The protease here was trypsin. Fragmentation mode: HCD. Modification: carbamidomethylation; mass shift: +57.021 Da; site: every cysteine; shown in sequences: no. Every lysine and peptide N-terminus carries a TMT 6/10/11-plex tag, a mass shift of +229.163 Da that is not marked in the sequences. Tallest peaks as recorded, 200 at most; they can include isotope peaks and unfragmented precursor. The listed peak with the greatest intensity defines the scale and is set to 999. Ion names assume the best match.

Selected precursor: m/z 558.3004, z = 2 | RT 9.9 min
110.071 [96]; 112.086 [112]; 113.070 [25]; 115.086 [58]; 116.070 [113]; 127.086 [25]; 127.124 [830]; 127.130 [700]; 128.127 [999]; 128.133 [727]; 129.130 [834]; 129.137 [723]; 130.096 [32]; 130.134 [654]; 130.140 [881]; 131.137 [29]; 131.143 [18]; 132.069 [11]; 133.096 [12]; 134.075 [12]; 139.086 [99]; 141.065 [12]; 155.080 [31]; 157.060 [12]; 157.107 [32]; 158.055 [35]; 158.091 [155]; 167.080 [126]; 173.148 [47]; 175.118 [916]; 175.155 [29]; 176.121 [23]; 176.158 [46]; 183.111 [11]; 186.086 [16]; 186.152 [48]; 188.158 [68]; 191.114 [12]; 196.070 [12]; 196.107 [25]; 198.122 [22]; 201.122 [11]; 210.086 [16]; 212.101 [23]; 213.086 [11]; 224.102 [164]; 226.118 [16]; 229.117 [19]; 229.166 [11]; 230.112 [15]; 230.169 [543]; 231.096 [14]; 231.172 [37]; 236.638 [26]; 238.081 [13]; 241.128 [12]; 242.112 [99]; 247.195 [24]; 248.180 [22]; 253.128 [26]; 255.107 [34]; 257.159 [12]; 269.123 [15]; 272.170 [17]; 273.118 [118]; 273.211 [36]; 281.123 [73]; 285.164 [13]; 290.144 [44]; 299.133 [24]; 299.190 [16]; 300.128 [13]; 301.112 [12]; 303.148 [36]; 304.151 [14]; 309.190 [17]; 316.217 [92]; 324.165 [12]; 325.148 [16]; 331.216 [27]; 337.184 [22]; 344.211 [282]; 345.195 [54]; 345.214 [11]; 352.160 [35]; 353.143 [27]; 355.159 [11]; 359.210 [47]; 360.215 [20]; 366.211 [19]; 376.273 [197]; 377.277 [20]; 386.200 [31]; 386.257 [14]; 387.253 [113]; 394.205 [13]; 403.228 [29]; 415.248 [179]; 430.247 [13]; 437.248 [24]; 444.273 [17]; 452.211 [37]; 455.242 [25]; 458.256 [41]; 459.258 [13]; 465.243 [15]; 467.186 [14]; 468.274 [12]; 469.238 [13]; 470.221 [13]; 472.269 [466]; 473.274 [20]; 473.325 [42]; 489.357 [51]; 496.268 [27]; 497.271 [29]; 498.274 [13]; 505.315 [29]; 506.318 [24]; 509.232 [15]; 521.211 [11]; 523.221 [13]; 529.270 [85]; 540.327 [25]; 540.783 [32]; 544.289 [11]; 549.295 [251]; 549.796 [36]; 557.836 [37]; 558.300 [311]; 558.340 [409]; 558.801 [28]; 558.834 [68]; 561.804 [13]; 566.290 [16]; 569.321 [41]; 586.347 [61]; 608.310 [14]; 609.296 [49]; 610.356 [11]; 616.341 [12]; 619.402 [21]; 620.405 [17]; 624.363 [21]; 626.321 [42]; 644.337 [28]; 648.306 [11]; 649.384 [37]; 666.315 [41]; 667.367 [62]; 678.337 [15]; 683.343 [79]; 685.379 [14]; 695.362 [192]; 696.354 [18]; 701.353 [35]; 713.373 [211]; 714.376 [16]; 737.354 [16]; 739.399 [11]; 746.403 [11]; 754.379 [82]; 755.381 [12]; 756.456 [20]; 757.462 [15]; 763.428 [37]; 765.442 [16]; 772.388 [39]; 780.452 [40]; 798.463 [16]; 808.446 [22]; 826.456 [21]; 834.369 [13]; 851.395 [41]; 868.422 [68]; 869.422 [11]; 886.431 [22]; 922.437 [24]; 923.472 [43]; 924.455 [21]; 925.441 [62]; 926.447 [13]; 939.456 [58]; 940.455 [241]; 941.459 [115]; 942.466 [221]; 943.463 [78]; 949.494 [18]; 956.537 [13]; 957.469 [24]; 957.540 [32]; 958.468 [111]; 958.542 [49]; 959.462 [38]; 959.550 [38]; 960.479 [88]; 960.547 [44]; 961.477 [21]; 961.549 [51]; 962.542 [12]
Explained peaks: y1+ +R 175.118; y2+ +D 290.144; y3+ +I 403.228; y5+ +P[Oxidation]Q 644.337; y6+ +G 701.353; y7+ +A 772.388; b1+ +N 344.211; b2+ +A 415.248; b3+ +G 472.269; b5+ +P[Oxidation]Q 713.373; b6+ +I 826.456; y1-H2O+ 157.107; y1-NH3+ 158.091; y2-NH3+ 273.118; y3-NH3+ 386.200; y5-H2O+ 626.321; y6-H2O+ 683.343; y7-H2O+ 754.379; b3-NH3+ 455.242; b5-H2O+ 695.362; b5-NH3+ 696.354; b6-H2O+ 808.446; b7-H2O+ 923.472; b7-NH3+ 924.455; a1+ 316.217; a2+ 387.253; a3+ 444.273; a5+ 685.379; a6+ 798.463; precursor-H2O++ 549.295; precursor++ 558.300; int ID-CO 201.122; int ID 229.117; int P[Oxidation]Q 242.112; int GP[Oxidation]Q 299.133; int P[Oxidation]QID 470.221; Imm-R-NH3 112.086; cleaved tag 230.169; reporter ion 127.124; reporter ion 127.130; reporter ion 128.127; reporter ion 128.133; reporter ion 129.130; reporter ion 129.137; reporter ion 130.134; reporter ion 130.140; reporter ion 131.137; reporter ion 131.143; y1+ M+1 176.121; cleaved tag M+1 231.172; b1+ M+1 345.214; b3+ M+1 473.274; precursor-H2O++ M+1 549.796; precursor++ M+1 558.801; b5+ M+1 714.376; y7-H2O+ M+1 755.381
Suggested sequence: NAGP[Oxidation]QIDR (55%); or something else (45%)
Neutral mass: 1114.586 Da